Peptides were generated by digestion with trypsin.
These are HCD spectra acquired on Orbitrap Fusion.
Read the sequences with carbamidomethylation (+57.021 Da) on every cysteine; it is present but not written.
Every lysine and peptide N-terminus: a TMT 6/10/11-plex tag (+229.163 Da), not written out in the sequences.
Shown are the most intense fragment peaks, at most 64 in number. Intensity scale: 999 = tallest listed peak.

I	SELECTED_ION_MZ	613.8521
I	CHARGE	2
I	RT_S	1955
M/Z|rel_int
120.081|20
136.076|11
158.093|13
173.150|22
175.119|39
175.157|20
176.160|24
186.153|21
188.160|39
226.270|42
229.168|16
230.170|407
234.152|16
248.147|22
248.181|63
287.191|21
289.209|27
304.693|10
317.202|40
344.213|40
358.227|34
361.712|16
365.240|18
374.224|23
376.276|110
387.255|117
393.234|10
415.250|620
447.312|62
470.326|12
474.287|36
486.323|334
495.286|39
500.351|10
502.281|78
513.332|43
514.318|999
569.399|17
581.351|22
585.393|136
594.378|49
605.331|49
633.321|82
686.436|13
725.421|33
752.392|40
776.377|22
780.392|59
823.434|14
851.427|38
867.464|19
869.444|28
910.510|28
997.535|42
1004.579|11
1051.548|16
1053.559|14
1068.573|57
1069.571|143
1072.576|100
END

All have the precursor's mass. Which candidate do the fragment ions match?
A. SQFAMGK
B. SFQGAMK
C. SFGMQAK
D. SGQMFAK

D
Count the b and y ions that match: 4 for A, 4 for B, 6 for C and 11 for D.

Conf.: confident
Matched peaks: 376.276 = y1, 447.312 = y2, 594.378 = y3, 725.421 = y4, 910.510 = y6, 317.202 = b1, 374.224 = b2, 502.281 = b3, 633.321 = b4, 780.392 = b5, 851.427 = b6, 289.209 = a1, 474.287 = a3, 605.331 = a4, 752.392 = a5, 823.434 = a6, 120.081 = Imm-F, 230.170 = tag ion